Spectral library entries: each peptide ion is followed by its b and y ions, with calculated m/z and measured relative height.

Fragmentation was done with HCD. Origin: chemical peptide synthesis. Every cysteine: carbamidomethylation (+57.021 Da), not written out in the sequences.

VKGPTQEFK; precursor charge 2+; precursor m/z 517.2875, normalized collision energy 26
147.113(5) y1+;
228.171(18) b2+;
285.192(2) b3+;
294.181(9) y2+;
423.224(1) y3+;
467.753(34) y8++;
652.330(1) y5+;
740.394(6) b7+;
749.383(8) y6+;
806.404(100) y7+;
887.462(4) b8+;
934.499(3) y8+

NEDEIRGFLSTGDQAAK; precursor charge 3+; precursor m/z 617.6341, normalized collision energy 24
147.113(4) y1+;
218.150(2) y2+;
244.093(20) b2+;
345.674(5) y7++;
359.120(3) b3+;
389.190(6) y8++;
417.246(4) y4+;
445.733(2) y9++;
481.222(6) b8++;
488.162(3) b4+;
532.273(3) y5+;
537.764(7) b9++;
581.280(3) b10++;
589.294(21) y6+;
625.828(8) y12++;
631.804(1) b11++;
682.370(10) y13++;
690.342(17) y7+;
746.891(16) y14++;
777.374(34) y8+;
804.405(100) y15++;
814.369(2) b7+;
868.926(12) y16++;
890.458(6) y9+;
961.437(9) b8+;
1074.521(5) b9+;
1161.553(1) b10+

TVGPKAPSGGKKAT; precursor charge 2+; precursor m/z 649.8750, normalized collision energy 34
201.123(23) b2+;
258.145(8) b3+;
319.198(37) y3+;
447.293(3) y4+;
483.293(7) b5+;
490.780(11) b11++;
504.314(7) y5+;
521.306(9) y11++;
549.817(43) y12++;
554.330(40) b6+;
554.827(71) b12++;
590.346(100) b13++;
599.351(11) y13++;
648.367(3) y7+;
738.414(3) b8+;
745.420(49) y8+;
795.436(4) b9+;
816.457(20) y9+;
852.457(11) b10+;
944.552(4) y10+;
980.552(25) b11+;
1041.605(5) y11+;
1098.627(21) y12+

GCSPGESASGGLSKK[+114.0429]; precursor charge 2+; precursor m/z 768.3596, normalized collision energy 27
218.059(7) b2+;
261.156(10) y1+;
305.091(6) b3+;
389.251(5) y2+;
476.283(9) y3+;
567.791(1) y11++;
588.208(4) b6+;
589.367(2) y4+;
616.318(100) y12++;
646.388(4) y5+;
659.833(38) y13++;
675.240(2) b7+;
703.410(10) y6+;
739.849(4) y14++;
746.277(4) b8+;
790.442(17) y7+;
833.309(2) b9+;
861.479(10) y8+;
948.511(22) y9+;
1060.436(2) b12+;
1077.553(4) y10+;
1134.575(7) y11+;
1147.468(1) b13+;
1231.628(28) y12+;
1275.563(2) b14+;
1318.660(8) y13+

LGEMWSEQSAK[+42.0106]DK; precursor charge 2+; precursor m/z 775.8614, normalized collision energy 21
147.113(6) y1+;
171.113(6) b2+;
262.140(16) y2+;
300.155(38) b3+;
431.196(23) b4+;
432.245(16) y3+;
503.282(9) y4+;
560.767(9) y9++;
590.314(26) y5+;
617.275(32) b5+;
626.287(19) y10++;
690.809(10) y11++;
704.307(9) b6+;
718.373(22) y6+;
719.319(8) y12++;
833.350(9) b7+;
847.416(27) y7+;
934.448(100) y8+;
961.408(9) b8+;
1048.440(6) b9+;
1119.478(5) b10+;
1120.527(72) y9+;
1251.567(21) y10+;
1289.583(10) b11+;
1404.610(5) b12+;
1437.631(2) y12+

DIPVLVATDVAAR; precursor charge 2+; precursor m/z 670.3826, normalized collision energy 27
175.119(1) y1+;
229.118(5) b2+;
246.156(2) y2+;
317.193(2) y3+;
326.171(7) b3+;
416.262(4) y4+;
425.239(10) b4+;
531.289(5) y5+;
538.324(8) b5+;
556.327(100) y11++;
632.336(16) y6+;
637.392(4) b6+;
703.373(35) y7+;
708.429(1) b7+;
802.442(30) y8+;
915.526(28) y9+;
1014.594(4) y10+;
1111.647(9) y11+

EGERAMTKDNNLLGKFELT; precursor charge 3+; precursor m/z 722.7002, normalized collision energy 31
120.066(90) y1+;
233.150(76) y2+;
472.215(14) b4+;
509.261(5) y4+;
509.735(38) b9++;
543.252(14) b5+;
566.756(57) b10++;
623.778(43) b11++;
637.356(14) y5+;
680.320(62) b12++;
694.377(76) y6+;
736.862(43) b13++;
765.372(43) b14++;
775.340(52) b7+;
807.461(100) y7+;
812.424(5) y14++;
829.420(57) b15++;
902.954(29) b16++;
903.435(62) b8+;
920.545(19) y8+;
967.475(76) b17++;
1018.462(19) b9+;
1024.017(24) b18++;
1034.588(10) y9+

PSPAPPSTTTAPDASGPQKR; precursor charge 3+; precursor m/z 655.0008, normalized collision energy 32
175.119(4) y1+;
185.092(16) b2+;
282.145(3) b3+;
293.177(2) y5++;
336.693(2) y6++;
353.182(15) b4+;
372.212(8) y7++;
450.235(3) b5+;
478.251(23) y9++;
513.770(4) y10++;
528.325(2) y4+;
564.294(1) y11++;
585.347(5) y5+;
614.818(1) y12++;
634.320(2) b7+;
665.341(2) y13++;
672.379(6) y6+;
708.857(2) y14++;
735.367(2) b8+;
743.416(9) y7+;
757.384(18) y15++;
805.910(100) y16++;
841.429(6) y17++;
858.443(4) y8+;
889.955(9) y18++;
933.471(3) y19++;
937.463(1) b10+;
955.496(28) y9+;
1008.500(2) b11+;
1026.533(5) y10+;
1127.580(2) y11+;
1513.760(1) y15+

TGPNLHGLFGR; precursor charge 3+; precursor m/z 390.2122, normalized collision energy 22
159.076(22) b2+;
232.140(2) y2+;
310.661(2) b6++;
343.690(5) y6++;
379.209(8) y3+;
400.232(4) y7++;
457.254(14) y8++;
492.293(2) y4+;
505.780(100) y9++;
534.291(78) y10++;
549.314(18) y5+;
686.373(11) y6+;
799.457(3) y7+